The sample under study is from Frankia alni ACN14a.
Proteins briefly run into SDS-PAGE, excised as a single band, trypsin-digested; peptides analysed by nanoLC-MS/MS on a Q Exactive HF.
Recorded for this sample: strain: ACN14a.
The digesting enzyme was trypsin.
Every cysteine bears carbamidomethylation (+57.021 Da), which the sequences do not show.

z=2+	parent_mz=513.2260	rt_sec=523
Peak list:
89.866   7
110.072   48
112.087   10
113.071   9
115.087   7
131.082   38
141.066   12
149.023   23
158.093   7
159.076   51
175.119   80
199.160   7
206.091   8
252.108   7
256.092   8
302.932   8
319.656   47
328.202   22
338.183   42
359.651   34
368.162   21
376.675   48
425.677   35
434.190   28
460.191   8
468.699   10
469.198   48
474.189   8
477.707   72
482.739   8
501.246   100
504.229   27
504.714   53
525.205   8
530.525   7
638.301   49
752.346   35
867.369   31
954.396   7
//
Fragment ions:
imm(H)	110.072
imm(R-NH3)	112.087
a(2)	131.082
b(2)-H2O	141.066
y(1)-NH3	158.093
b(2)	159.076
y(1)	175.119
NH internal	252.108
b(3)-H2O	256.092
y(4)++	319.656
y(2)	338.183
y(5)-NH3++	368.162
y(5)++	376.675
y(6)-NH3++	425.677
y(6)++	434.190
y(7)-H2O++	468.699
y(7)-NH3++	469.198
y(7)++	477.707
y(3)	501.246
parent-NH3++	504.714
b(5)	525.205
y(4)	638.301
y(5)	752.346
y(6)	867.369
y(7)	954.396
Candidates:
* ASDNHYYR - firm, 99%
Elemental formula: C44H60N14O15; Theoretical neutral mass: 1024.4363 Da; Bond coverage: 7 of 7; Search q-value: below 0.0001; Protein match: Secreted protein (FRAAL6477, Q0RBT4); Location: 63-70; Precursor neutral mass: 1024.437 Da; Order not fixed by the main ion series: none